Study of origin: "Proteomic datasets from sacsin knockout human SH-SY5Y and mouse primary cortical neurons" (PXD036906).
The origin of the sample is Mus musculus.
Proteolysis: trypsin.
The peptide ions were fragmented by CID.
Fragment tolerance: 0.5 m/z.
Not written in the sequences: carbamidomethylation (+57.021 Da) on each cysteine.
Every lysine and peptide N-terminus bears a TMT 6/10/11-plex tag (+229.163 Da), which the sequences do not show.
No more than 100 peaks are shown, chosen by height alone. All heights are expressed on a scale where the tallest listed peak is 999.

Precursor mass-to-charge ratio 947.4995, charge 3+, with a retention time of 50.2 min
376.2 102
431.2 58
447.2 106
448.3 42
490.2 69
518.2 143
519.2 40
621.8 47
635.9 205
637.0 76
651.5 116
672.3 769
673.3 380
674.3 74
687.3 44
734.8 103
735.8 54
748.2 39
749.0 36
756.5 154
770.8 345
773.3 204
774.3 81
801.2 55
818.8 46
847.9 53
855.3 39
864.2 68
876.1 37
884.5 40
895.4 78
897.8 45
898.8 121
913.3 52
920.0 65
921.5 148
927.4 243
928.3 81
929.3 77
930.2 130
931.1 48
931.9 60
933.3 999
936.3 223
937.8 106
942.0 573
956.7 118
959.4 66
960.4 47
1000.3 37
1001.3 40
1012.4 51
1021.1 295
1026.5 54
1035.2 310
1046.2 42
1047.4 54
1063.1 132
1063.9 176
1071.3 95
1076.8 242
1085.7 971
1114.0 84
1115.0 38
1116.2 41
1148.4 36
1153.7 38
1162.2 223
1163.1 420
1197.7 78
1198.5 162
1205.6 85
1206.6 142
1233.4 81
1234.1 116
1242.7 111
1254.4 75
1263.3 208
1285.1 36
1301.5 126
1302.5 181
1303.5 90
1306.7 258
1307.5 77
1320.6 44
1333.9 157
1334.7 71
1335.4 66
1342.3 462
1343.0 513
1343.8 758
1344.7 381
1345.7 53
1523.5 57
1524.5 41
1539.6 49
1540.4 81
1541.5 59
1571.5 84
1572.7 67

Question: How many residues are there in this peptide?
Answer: The peptide is 22 residues long.

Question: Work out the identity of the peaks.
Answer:
* 376.2 = y1+
* 447.2 = y2+
* 672.3 = y4+
* 773.3 = y5+
* 1301.5 = y10+
* 651.5 = y10++
* 864.2 = y14++
* 921.5 = y15++
* 956.7 = y16++
* 1114.0 = y18++
* 1162.2 = y19++
* 1205.6 = y20++
* 431.2 = b2+
* 518.2 = b3+
* 635.9 = b9++
* 734.8 = b11++
* 770.8 = b12++
* 1197.7 = b20++
* 1233.4 = b21++
* 756.5 = y5-NH3+
* 490.2 = a3+
* 1242.7 = a9+
* 448.3 = y2+ isotope
* 519.2 = b3+ isotope
* 673.3 = y4+ isotope
* 774.3 = y5+ isotope

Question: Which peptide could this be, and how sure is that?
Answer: SNSPWQANRPTAPGTSWTPQAK (99%)